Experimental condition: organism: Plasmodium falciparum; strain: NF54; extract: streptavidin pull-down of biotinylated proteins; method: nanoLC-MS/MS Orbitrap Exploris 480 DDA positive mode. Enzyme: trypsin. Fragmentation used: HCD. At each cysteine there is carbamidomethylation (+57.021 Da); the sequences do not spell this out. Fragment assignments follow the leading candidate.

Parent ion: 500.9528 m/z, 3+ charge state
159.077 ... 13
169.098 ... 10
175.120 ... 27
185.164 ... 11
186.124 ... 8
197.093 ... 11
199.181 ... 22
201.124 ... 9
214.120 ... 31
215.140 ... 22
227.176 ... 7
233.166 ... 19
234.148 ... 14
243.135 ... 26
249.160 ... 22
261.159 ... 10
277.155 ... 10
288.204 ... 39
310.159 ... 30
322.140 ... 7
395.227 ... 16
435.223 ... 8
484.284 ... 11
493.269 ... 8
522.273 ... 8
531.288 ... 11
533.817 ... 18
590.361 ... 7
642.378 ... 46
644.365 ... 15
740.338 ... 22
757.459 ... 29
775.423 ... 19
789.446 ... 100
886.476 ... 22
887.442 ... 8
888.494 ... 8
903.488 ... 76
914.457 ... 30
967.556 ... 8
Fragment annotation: y2 at 234.148 | y9 at 967.556 | y9++ at 484.284 | y10++ at 533.817 | y11++ at 590.361 | b2 at 159.077 | b3 at 322.140 | b4 at 435.223 | y4-NH3++ at 215.140
Match: SAYLVADHVVVISK [fair]
Observed mass: 1499.837 Da